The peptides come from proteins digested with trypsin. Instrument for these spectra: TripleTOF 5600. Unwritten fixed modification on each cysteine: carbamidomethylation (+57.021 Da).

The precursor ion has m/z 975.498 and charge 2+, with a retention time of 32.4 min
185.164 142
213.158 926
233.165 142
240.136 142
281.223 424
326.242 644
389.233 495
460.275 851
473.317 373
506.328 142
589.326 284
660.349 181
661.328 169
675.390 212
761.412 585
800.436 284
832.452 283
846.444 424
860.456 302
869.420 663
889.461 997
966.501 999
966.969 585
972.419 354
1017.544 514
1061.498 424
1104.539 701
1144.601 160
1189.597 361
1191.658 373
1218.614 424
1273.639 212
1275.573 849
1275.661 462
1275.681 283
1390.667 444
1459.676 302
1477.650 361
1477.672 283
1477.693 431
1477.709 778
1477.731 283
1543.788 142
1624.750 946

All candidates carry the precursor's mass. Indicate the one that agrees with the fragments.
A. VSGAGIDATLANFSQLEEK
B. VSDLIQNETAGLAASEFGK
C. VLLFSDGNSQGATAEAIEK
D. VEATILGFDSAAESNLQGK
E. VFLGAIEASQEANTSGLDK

It's C: VLLFSDGNSQGATAEAIEK. Count of matched b and y ions: 0 for A, 0 for B, 18 for C, 2 for D and 0 for E.

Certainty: very high, 99%
What each peak is: 966.50 = precursor-18^2, 889.46 = y(9), 1624.75 = y(16), 213.16 = b(2), 460.28 = y(4), 1104.54 = y(11), 869.42 = y(17)^2, 326.24 = b(3), 761.41 = y(7), 966.97 = precursor-17^2, 389.23 = y(3), 1390.67 = y(14), 846.44 = b(8), 1218.61 = y(12), 473.32 = b(4), 1189.60 = b(12), 1459.68 = y(15)-18, 589.33 = y(5), 832.45 = y(8), 1477.67 = y(15), 660.35 = y(6), 185.16 = a(2)